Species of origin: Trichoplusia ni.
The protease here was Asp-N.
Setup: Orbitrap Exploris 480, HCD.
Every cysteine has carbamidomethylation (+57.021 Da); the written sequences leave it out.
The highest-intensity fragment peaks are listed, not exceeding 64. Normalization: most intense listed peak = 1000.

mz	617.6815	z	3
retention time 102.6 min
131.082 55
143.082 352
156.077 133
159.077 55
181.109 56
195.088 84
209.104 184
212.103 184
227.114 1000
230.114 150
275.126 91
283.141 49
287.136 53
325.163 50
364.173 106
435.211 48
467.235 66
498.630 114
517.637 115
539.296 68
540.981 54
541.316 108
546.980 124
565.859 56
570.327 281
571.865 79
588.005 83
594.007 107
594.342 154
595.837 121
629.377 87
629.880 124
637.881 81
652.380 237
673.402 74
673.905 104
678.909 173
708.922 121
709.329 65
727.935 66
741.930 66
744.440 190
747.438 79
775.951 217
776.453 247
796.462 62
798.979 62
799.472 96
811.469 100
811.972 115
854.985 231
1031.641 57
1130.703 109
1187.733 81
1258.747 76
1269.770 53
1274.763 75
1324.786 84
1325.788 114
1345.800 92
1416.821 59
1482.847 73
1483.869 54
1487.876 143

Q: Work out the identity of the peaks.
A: y2 at 227.114, y3 at 364.173, y4 at 435.211, y10²⁺ at 571.865, y11²⁺ at 629.377, y12²⁺ at 678.909, y13²⁺ at 747.438, y14²⁺ at 775.951, y15²⁺ at 811.469, y15³⁺ at 541.316, y16²⁺ at 854.985, y16³⁺ at 570.327, y17³⁺ at 594.007, b2 at 143.082, b3 at 230.114, b8 at 709.329, b11²⁺ at 539.296, b12²⁺ at 595.837, b13²⁺ at 652.380, b14²⁺ at 708.922, b15 at 1487.876, b15²⁺ at 744.440, y2-H2O at 209.104, b3-H2O at 212.103, b4-H2O at 283.141, int(AS-CO) at 131.082, int(AS) at 159.077, int(GH) at 195.088, int(HH) at 275.126, int(ASAG) at 287.136, y17³⁺ 13C at 594.342, y11²⁺ 13C at 629.880, y14²⁺ 13C at 776.453, y15²⁺ 13C at 811.972

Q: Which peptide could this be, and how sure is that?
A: AASAGHVDIVRLLIAHHA
Confidence: confident